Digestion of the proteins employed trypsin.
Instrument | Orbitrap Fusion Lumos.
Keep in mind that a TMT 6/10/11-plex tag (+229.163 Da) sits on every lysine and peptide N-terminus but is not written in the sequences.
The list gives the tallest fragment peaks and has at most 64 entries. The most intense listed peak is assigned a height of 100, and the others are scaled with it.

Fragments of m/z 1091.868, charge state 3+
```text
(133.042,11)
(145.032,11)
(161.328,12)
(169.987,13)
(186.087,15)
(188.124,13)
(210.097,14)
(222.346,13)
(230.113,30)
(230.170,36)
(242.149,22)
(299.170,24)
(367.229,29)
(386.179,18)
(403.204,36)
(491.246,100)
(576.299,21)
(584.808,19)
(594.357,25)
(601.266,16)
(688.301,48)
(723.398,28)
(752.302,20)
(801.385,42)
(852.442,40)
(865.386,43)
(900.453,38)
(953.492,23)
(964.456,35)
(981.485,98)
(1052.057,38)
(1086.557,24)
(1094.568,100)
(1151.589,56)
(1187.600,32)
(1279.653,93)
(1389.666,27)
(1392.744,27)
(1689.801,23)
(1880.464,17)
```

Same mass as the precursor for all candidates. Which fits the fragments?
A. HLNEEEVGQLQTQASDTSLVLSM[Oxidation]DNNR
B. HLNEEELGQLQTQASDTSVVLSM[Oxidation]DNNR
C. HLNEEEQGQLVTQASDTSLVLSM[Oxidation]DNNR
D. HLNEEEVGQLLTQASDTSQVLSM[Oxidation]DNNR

(B)
Matched b and y fragment ions: 10 for A, 15 for B, 10 for C and 10 for D.

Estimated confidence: confident
Marked peaks:
m/z 186.09: internal-GQ
m/z 230.11: internal-QT
m/z 230.17: tag ion
m/z 242.15: internal-QL
m/z 299.17: internal-LGQ
m/z 367.23: b1
m/z 386.18: y3-NH3
m/z 403.20: y3
m/z 491.25: b6++
m/z 576.30: b8++
m/z 594.36: b3
m/z 601.27: y5-CH4SO
m/z 688.30: y6-CH4SO
m/z 723.40: b4
m/z 752.30: y6
m/z 801.39: y7-CH4SO
m/z 852.44: b5
m/z 865.39: y7
m/z 900.45: y8-CH4SO
m/z 953.49: a6
m/z 964.46: y8
m/z 981.49: b6
m/z 1086.56: y10-CH4SO
m/z 1094.57: b7
m/z 1151.59: b8
m/z 1187.60: y11-CH4SO
m/z 1279.65: b9
m/z 1389.67: y13-CH4SO
m/z 1392.74: b10
m/z 1689.80: y16-CH4SO